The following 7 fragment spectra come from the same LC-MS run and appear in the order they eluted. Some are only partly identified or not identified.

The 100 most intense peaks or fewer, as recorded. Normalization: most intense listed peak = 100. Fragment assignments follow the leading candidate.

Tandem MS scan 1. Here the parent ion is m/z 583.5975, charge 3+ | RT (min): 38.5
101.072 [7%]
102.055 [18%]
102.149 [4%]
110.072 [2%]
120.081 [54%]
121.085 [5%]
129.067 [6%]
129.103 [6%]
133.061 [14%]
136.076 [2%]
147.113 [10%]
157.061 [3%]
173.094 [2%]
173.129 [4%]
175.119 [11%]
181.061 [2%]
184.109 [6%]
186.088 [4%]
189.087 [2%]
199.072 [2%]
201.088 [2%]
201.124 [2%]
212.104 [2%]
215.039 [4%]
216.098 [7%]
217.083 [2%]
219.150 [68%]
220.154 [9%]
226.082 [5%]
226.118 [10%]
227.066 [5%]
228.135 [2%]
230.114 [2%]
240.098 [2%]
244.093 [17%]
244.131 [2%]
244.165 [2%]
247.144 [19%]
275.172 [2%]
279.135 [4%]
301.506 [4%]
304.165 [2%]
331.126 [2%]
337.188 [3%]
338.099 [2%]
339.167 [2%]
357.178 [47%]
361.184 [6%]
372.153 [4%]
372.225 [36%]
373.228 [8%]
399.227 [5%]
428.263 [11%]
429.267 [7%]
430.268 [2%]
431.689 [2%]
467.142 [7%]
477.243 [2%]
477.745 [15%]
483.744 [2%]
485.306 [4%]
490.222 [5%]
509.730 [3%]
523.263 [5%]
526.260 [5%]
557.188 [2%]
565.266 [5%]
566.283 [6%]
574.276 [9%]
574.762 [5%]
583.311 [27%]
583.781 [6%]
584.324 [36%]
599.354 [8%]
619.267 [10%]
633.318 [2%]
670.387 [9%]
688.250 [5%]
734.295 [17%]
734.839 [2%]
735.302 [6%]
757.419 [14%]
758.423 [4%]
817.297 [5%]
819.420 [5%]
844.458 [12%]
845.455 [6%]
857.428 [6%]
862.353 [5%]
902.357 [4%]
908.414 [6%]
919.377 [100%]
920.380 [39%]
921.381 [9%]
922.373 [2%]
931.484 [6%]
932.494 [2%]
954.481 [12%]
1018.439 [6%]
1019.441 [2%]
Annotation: y1 147.113, y2 275.172, y3 372.225, y4 485.306, y5 599.354, y6 670.387, y7 757.419, y8 844.458, y9 931.484, b2 244.093, b3 372.153, b6 688.250, b7 817.297, y1-18 129.103, b2-18 226.082, b2-17 227.066, b5-17 557.188, a2 216.098, immonium Q 101.072, immonium E 102.055, y3+i 373.228, y7+i 758.423, y8+i 845.455, y9+i 932.494
Rank 1: DQQSDNESSSANLPQK isolated at M+1
ID confidence: almost certain
Lower-ranked matches: n/a
Formula: C68H110N22O32; Calculated monoisotopic mass: 1746.7656 Da; Bond coverage: 12 of 15; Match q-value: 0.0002; Protein's organism: Gallus gallus

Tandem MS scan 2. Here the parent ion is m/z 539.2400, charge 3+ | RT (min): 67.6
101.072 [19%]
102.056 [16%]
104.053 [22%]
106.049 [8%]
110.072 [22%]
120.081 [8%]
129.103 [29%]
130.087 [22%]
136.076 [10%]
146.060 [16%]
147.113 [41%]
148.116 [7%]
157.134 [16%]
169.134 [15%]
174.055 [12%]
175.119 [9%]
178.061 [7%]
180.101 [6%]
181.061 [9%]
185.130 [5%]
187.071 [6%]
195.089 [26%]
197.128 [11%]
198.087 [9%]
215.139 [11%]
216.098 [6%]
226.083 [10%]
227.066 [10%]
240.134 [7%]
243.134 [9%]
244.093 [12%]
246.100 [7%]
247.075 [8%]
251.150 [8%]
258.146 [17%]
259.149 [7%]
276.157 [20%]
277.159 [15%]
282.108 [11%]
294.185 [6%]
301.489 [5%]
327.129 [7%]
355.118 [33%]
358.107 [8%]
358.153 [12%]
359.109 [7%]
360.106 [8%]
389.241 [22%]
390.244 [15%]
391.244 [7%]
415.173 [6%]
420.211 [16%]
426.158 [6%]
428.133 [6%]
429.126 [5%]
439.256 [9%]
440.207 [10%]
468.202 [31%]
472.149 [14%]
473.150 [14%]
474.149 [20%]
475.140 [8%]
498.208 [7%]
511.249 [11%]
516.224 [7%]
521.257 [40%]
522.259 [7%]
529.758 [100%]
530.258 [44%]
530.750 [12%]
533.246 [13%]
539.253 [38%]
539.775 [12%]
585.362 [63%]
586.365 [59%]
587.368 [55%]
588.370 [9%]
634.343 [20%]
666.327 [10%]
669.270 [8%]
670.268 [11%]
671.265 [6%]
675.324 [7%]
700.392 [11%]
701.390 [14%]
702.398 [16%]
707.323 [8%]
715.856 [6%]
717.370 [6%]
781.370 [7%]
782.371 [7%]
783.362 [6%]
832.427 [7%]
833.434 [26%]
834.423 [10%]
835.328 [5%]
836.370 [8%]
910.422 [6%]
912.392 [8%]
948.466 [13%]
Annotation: y1 147.113, y2 276.157, y4 420.211, y5 521.257, y6 634.343, y7 781.370, y8 910.422, b2 195.089, b3 358.153, b4 415.173, b5 516.224, b7 835.328, y1-18 129.103, y1-17 130.087, y2-18 258.146, b5-18 498.208, precursor-18^3 533.246, immonium E 102.056, immonium M 104.053, immonium H 110.072, immonium Y 136.076, y1+i 148.116, y2-18+i 259.149, y5+i 522.259, y7+i 782.371
Rank 1: GHYGTW(+3.99)EM(+15.99)ITGSEK
ID confidence: highly likely
Lower-ranked matches: n/a
Formula: C69H102N18O25S; Calculated monoisotopic mass: 1614.6984 Da; Bond coverage: 11 of 13; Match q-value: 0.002

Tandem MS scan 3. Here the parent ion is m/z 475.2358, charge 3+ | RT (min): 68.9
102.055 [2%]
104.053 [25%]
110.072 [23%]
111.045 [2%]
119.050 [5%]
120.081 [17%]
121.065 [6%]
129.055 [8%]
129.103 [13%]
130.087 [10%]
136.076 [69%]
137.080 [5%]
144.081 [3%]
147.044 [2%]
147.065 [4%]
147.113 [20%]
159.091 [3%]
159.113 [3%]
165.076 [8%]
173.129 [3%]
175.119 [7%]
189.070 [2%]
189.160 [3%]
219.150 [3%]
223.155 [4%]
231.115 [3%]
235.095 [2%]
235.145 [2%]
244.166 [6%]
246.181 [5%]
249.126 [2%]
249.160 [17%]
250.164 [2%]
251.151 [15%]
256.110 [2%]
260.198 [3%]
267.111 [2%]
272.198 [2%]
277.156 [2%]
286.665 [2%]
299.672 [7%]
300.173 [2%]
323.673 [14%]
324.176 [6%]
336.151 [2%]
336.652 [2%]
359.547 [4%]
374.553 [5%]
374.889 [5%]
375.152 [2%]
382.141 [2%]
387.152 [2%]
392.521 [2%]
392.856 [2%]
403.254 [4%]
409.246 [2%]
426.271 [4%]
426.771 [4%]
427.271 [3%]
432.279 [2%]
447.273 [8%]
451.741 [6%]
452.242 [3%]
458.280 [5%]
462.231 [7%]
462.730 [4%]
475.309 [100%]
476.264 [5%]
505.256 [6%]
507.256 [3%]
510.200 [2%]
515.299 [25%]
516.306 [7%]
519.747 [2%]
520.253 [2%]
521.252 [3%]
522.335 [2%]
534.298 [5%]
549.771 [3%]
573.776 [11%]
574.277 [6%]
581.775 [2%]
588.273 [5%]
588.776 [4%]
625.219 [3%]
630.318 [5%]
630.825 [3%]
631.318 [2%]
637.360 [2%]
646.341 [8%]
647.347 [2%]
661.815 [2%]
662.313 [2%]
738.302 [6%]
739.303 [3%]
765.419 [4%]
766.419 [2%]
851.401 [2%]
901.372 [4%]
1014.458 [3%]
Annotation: y1 147.113, y2 246.181, y3 409.246, y4 522.335, y5 637.360, y6 765.419, y7^2 451.741, y9^2 573.776, y10^2 630.318, b2 277.156, b7 901.372, b8 1014.458, y1-18 129.103, y1-17 130.087, y8-18^2 507.256, a2 249.160, int(DEHQ) 510.200, immonium E 102.055, immonium H 110.072, immonium Y 136.076, immonium Y+i 137.080, a2+i 250.164, y7^2+i 452.242, y9^2+i 574.277, y10^2+i 630.825, y6+i 766.419
Rank 1: YIDEHQDLYVK isolated at M+1
ID confidence: almost certain
Lower-ranked matches: n/a
Formula: C65H95N15O21; Calculated monoisotopic mass: 1421.6827 Da; Bond coverage: 9 of 10; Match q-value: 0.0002

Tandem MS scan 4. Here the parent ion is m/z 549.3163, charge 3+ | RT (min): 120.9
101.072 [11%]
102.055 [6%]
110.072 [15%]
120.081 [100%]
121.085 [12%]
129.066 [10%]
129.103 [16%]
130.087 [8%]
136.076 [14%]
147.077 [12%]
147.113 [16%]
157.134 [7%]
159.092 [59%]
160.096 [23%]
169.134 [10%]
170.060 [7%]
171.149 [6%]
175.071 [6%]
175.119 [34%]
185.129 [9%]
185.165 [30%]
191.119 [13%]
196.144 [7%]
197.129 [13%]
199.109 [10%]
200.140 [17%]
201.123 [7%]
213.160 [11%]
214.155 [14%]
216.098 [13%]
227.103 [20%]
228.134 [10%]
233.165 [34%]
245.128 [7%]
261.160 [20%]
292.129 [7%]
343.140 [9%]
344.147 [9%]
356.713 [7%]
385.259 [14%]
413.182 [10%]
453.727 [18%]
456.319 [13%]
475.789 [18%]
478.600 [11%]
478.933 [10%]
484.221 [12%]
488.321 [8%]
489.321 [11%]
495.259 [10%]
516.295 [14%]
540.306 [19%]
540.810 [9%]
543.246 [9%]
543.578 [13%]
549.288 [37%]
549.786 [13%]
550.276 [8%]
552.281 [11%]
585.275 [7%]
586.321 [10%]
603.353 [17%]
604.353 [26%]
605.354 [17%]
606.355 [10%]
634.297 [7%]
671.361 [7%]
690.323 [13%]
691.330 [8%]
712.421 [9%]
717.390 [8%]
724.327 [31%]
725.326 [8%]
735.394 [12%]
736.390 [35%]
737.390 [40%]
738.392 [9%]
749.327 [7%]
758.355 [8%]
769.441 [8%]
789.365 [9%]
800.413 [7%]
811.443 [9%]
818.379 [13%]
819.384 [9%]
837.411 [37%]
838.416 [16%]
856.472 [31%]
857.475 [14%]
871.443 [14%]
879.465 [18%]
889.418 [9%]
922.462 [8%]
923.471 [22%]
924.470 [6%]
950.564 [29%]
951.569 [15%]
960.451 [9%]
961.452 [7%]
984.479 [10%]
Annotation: y1 147.113, y4 456.319, y8 950.564, y8^2 475.789, y10^2 604.353, y12^2 717.390, y12^3 478.600, b2 213.160, y1-18 129.103, y1-17 130.087, a2 185.165, immonium E 102.055, immonium W 159.092, y12^3+i 478.933, y8+i 951.569
Rank 1: IVPEWAPPK(+57.02)DPIVK
ID confidence: less likely
Lower-ranked matches: n/a

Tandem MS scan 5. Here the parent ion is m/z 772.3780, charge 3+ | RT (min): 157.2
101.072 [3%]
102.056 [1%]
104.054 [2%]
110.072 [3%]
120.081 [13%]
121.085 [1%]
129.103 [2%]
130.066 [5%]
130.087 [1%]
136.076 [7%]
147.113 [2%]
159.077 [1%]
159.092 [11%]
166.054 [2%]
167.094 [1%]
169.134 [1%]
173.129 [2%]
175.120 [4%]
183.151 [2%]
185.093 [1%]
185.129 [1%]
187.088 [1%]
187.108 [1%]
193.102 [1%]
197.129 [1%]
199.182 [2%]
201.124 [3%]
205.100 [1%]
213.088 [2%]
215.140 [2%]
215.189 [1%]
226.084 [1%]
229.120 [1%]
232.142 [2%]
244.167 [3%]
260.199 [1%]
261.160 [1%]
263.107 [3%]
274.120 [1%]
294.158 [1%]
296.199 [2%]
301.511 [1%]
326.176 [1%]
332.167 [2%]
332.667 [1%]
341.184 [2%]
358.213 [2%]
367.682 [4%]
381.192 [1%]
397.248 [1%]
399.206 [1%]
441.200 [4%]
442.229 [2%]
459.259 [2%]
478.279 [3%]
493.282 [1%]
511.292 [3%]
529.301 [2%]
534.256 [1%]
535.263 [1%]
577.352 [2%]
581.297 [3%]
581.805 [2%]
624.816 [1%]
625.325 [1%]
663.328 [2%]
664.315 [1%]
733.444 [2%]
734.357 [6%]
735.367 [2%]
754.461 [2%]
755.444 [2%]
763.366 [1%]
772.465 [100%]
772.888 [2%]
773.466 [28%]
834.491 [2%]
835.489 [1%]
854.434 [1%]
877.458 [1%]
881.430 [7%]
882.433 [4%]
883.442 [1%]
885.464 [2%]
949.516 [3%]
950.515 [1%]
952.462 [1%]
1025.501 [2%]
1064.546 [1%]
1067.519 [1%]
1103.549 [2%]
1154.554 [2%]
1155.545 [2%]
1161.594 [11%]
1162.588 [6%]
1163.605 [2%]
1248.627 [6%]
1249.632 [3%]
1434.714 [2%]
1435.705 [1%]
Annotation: y1 175.120, y2 232.142, y4 478.279, y5 577.352, y7 733.444, y8 834.491, y9 949.516, y10 1064.546, y11 1161.594, y11^2 581.297, y12 1248.627, y12^2 624.816, y13 1434.714, b2 294.158, b3 381.192, b6 663.328, b6^2 332.167, b7 734.357, b7^2 367.682, b8 881.430, b9 1067.519, b9^2 534.256, b10 1154.554, a1 167.094, int(TG) 159.077, int(SP) 185.093, int(VS) 187.108, int(PD) 213.088, int(WS) 274.120, int(VSPG) 341.184, immonium Q 101.072, immonium H 110.072, immonium F 120.081, immonium W 159.092, immonium F+i 121.085, b6^2+i 332.667, b7+i 735.367, y8+i 835.489, b8+i 882.433, b8+2i 883.442, y9+i 950.515, y11+i 1162.588, y12+i 1249.632, y13+i 1435.705
Rank 1: H(+57.02)VSPGQAFWSPDDTGVVFVGR
ID confidence: more likely than not
Lower-ranked matches: (+57.02)-HVSPGQAFWSPDDTGVVFVGR [less likely]
The site of the modification is ambiguous.

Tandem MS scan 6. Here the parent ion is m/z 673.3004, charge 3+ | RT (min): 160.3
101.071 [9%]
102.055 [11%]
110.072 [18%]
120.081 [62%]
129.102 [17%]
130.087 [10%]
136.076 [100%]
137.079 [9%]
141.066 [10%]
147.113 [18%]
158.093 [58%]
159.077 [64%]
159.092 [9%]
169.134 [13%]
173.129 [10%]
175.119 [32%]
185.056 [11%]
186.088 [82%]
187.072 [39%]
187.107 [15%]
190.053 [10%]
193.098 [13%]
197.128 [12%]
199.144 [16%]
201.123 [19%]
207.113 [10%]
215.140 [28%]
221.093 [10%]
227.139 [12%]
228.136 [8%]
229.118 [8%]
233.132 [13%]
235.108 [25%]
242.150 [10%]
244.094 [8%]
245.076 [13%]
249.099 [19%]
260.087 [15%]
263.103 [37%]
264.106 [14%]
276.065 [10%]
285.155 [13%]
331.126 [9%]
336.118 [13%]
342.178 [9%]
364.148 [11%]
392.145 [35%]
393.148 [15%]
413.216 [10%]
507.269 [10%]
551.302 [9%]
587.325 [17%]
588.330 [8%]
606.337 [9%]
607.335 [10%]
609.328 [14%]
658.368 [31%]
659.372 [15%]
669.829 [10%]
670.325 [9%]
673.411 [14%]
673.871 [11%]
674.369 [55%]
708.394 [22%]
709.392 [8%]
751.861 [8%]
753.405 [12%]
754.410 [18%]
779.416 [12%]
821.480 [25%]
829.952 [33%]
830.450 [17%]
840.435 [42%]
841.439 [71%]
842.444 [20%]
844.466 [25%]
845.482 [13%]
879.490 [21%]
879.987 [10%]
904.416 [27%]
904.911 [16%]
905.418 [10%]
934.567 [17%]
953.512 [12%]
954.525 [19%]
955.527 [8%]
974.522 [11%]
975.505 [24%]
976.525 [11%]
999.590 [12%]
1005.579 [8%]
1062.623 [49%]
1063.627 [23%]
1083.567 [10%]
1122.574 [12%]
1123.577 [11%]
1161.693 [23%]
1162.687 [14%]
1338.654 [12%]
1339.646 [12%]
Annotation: y1 175.119, y5 587.325, y6 658.368, y7 844.466, y8 975.505, y9 1122.574, y11 1338.654, y11^2 669.829, b2 187.072, b4 331.126, y1-17 158.093, a2 159.077, int(GDA) 244.094, int(SGD) 260.087, int(NNL) 342.178, int(SEF) 364.148, int(ANNL) 413.216, immonium E 102.055, immonium F 120.081, immonium Y 136.076, immonium Y+i 137.079, y5+i 588.330, y6+i 659.372, y11^2+i 670.325, y9+i 1123.577, y11+i 1339.646
Rank 1: DASGDAYSEFMK(+58.01)AANNLR
ID confidence: more likely than not
Lower-ranked matches: n/a

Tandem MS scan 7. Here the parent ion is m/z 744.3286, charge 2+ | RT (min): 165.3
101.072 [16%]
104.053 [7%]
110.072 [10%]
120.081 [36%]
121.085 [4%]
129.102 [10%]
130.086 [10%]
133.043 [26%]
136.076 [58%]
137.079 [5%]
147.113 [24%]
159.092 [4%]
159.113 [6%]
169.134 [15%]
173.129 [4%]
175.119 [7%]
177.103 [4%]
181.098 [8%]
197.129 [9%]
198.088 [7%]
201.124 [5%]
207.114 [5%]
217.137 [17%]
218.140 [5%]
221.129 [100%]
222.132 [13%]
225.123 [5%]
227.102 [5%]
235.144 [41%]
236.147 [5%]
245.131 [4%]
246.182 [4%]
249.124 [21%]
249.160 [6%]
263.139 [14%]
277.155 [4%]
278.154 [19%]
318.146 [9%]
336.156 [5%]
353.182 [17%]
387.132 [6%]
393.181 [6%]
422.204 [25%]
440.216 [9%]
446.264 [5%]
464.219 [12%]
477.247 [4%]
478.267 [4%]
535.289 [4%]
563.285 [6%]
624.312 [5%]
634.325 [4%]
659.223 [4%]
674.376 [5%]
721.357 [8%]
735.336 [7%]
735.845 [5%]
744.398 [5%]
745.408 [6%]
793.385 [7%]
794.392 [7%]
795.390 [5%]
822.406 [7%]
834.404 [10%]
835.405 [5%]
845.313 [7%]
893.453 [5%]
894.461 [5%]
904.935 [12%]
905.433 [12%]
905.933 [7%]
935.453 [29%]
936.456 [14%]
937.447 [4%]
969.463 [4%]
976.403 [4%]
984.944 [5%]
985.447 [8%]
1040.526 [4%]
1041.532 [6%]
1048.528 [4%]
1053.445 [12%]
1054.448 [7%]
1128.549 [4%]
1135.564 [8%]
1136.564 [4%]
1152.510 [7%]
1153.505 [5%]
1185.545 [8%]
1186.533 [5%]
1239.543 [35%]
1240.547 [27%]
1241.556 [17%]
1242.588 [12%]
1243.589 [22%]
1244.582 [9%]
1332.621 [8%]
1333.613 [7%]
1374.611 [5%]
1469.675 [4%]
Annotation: y1 147.113, y6 794.392, y9 1152.510, y10 1239.543, b2 249.124, b3 336.156, b4 464.219, y1-18 129.102, y1-17 130.086, b3-18 318.146, a2 221.129, precursor-18^2 735.336, immonium Q 101.072, immonium F 120.081, immonium C(cam) 133.043, immonium Y 136.076, immonium F+i 121.085, immonium Y+i 137.079, a2+i 222.132, y6+i 795.390, y9+i 1153.505, y10+i 1240.547, y10+2i 1241.556
Rank 1: FTSQDDNPYC(+57.02)IK
ID confidence: about even
Lower-ranked matches: n/a

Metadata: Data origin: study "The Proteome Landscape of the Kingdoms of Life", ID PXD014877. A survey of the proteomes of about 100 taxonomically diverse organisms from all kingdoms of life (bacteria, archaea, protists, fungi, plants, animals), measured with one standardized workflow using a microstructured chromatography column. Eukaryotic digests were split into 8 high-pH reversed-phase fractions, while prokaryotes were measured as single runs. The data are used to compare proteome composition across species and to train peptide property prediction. Conditions of this sample: organism: Gallus gallus; fraction: high-pH fraction 7. Proteolysis was carried out with trypsin. Data were collected with HCD fragmentation on Q Exactive.